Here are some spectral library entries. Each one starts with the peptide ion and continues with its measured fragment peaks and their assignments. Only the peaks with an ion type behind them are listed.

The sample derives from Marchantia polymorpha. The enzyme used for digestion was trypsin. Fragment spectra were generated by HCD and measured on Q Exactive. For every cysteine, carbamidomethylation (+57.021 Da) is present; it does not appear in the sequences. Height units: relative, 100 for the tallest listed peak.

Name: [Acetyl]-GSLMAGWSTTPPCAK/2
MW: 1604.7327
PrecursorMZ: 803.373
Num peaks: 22
104.053 7 immonium M
129.102 38 y1-H2O+
130.086 8 y1-NH3+
147.113 13 y1+
159.092 12 immonium W
201.124 15 y2-NH3+
218.151 5 y2+
272.160 19 a3+
282.145 24 b3-H2O+
300.156 88 b3+
431.195 40 b4+
475.233 14 y4+
502.234 23 b5+
559.254 32 b6+
572.287 100 y5+
673.329 16 y6+
745.329 10 b7+
774.386 8 y7+
861.414 27 y8+
1047.488 6 y9+
1104.510 17 y10+
1175.543 9 y11+
ID confidence: 0.99